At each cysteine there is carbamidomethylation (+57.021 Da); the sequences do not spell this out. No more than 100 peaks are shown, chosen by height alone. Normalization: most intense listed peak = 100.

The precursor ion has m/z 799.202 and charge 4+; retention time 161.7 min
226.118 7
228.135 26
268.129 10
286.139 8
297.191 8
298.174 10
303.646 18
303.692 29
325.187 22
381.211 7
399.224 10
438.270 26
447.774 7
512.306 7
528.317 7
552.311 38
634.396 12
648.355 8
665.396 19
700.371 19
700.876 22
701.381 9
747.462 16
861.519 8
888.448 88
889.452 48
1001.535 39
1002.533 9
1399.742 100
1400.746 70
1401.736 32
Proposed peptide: INPAGVIPVIFASSITTIPSTILPFFQHGR, fairly high
Theoretical neutral mass: 3192.7699 Da
Explained intensity: 83%
Bond coverage: 8 of 29
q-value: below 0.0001
Protein: Protein translocase subunit SecY (secY, A0AAX1K0Z6)
Protein positions: 264-293
Species: Streptococcus mutans
Peak assignments: internal PAG = 226.118, b(2) = 228.135, internal PST-H2O = 268.129, internal PST = 286.139, a(3) = 297.191, internal IPS = 298.174, b(3) = 325.187, internal TIPS = 399.224, internal PAGVI = 438.270, internal PSTIL = 512.306, internal PVIFA = 528.317, b(6) = 552.311, b(7) = 665.396, y(12) 2+ = 700.371, y(12) 2+ isotope = 700.876, y(12) 2+ 2nd isotope = 701.381, b(9) = 861.519, y(7) = 888.448, y(7) isotope = 889.452, y(8) = 1001.535, y(8) isotope = 1002.533, y(12) = 1399.742, y(12) isotope = 1400.746

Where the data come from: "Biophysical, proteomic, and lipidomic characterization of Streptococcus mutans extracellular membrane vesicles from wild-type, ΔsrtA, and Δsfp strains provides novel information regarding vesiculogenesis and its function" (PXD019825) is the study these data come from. This one is from Streptococcus mutans serotype C. Experimental condition: material: cytoplasmic membrane; medium: Terleckyj defined medium; genotype: wild type. enzyme=trypsin. Run on Q Exactive HF.